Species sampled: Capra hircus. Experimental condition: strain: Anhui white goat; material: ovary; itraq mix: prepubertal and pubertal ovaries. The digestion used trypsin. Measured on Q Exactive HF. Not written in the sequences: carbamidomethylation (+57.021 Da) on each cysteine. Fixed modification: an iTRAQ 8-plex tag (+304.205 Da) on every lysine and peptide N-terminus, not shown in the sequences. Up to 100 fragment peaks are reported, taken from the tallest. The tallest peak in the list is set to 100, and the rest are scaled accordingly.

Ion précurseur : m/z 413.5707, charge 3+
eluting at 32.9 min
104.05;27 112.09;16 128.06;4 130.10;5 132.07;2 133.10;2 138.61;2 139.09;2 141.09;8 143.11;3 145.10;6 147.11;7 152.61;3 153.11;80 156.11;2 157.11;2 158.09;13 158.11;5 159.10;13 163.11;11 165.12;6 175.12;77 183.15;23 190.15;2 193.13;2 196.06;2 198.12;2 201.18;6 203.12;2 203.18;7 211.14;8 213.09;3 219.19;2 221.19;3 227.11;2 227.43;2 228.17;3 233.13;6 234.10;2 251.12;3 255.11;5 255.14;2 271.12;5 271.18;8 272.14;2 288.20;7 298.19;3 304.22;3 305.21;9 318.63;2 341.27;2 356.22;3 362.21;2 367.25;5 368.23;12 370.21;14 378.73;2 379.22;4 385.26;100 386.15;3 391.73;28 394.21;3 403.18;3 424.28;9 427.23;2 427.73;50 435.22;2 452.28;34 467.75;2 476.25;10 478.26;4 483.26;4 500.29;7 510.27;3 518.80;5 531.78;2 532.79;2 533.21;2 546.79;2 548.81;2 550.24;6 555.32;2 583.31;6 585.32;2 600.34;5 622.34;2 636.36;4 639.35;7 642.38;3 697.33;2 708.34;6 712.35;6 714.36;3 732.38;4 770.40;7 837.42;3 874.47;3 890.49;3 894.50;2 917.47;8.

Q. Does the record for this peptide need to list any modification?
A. The answer is no.

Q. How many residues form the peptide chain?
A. It has 7 residues.

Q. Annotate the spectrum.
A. 175.12 is y1 +R, 288.20 is y2 +I, 385.26 is y3 +P, 193.13 is y3++, 500.29 is y4 +D, 394.21 is y6++ +MR, 452.28 is b1 +F, 583.31 is b2 +M, 370.21 is b3++ +R, 427.73 is b4++ +D, 476.25 is b5++ +P, 532.79 is b6++ +I, 157.11 is y1-H2O, 158.09 is y1-NH3, 271.18 is y2-NH3, 367.25 is y3-H2O, 368.23 is y3-NH3, 483.26 is y4-NH3, 639.35 is y5-NH3, 770.40 is y6-NH3, 837.42 is b4-NH3, 467.75 is b5-NH3++, 424.28 is a1, 555.32 is a2, 183.15 is int. PI-CO, 211.14 is int. PI, 213.09 is int. DP, 272.14 is int. RD, 403.18 is int. MRD, 104.05 is imm M, 112.09 is imm R-NH3

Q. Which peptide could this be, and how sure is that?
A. FMRDPIR (99%)